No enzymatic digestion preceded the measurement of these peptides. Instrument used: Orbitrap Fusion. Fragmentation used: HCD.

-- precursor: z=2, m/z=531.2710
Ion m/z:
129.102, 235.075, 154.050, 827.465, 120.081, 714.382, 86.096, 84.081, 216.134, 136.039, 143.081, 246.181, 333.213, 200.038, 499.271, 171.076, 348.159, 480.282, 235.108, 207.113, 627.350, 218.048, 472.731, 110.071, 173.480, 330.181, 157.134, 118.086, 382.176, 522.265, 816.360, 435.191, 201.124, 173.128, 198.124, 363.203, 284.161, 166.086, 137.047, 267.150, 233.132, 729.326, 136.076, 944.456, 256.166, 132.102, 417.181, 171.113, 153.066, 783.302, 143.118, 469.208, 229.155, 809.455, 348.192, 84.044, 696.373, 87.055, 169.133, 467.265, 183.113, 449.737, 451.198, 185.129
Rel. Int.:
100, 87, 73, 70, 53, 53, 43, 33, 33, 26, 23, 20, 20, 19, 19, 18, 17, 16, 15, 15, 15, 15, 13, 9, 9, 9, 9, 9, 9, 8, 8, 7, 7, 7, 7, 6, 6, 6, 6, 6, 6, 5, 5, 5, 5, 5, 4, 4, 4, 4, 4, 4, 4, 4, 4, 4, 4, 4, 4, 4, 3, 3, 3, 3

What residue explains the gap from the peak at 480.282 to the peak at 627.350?
Delta = 147.068; match: phenylalanine (F) (residue mass 147.068).

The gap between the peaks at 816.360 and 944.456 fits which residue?
The gap equals 128.096 and corresponds to lysine (K), which has a residue mass of 128.095.

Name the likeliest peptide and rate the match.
{"SM(+15.99)ISFFSKV": "firm, 99%"}

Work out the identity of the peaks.
84.081	imm(K-NH3)
86.096	imm(L/I)
118.086	y1
120.081	imm(F)
171.076	b2-CH4SO
173.128	internal-IS-CO
183.113	internal-IS-H2O
198.124	internal-SK-H2O
201.124	internal-IS
207.113	internal-SF-CO
216.134	internal-SK
229.155	y2-NH3
235.075	b2
235.108	internal-SF
246.181	y2
284.161	b3-CH4SO
330.181	internal-ISF-H2O
333.213	y3
348.159	b3
348.192	internal-ISF
363.203	internal-FSK
382.176	internal-SFF
417.181	b4-H2O
435.191	b4
469.208	internal-SFFS
472.731	b8++
480.282	y4
499.271	precursor-CH4SO++
522.265	precursor-H2O++
627.350	y5
696.373	y6-H2O
714.382	y6
729.326	b6
809.455	y7-H2O
816.360	b7
827.465	y7
944.456	b8

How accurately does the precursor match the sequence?
The calculated value is m/z 531.2704, and the resulting error is +1.1 ppm.